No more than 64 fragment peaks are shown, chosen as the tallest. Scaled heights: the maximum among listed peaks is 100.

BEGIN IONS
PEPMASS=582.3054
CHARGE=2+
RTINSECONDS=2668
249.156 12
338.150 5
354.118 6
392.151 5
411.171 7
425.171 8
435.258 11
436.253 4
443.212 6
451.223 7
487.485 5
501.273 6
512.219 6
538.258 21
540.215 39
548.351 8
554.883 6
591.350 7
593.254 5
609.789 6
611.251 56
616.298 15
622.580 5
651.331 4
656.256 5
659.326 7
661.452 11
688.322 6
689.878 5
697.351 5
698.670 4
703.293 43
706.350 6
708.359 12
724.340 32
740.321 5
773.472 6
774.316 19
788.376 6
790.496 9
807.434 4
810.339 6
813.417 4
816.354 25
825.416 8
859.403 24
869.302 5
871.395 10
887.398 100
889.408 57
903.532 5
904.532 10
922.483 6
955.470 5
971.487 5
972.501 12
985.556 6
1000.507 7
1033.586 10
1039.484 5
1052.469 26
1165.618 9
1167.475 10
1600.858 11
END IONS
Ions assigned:
mz,ion
435.258,y3
548.351,y4
661.452,y5
903.532,y7
616.298,b5
825.416,b7-NH3
Suggested sequence: MENQLILRF
Confidence: leaning, 80%
Competing matches: GLAPFSFPQVT (doubtful, 5%)
Different peptides fit this precursor.
Neutral mass: 1162.596 Da

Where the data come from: The sample was prepared from Homo sapiens. Conditions of this sample: material: pleural effusion cells; clinical group: epithelioid malignant pleural mesothelioma; extract: HLA class I peptides (W6/32 immunoprecipitation). The peptides were analyzed without enzymatic digestion. The instrument used was Bruker Daltonics timsTOF series.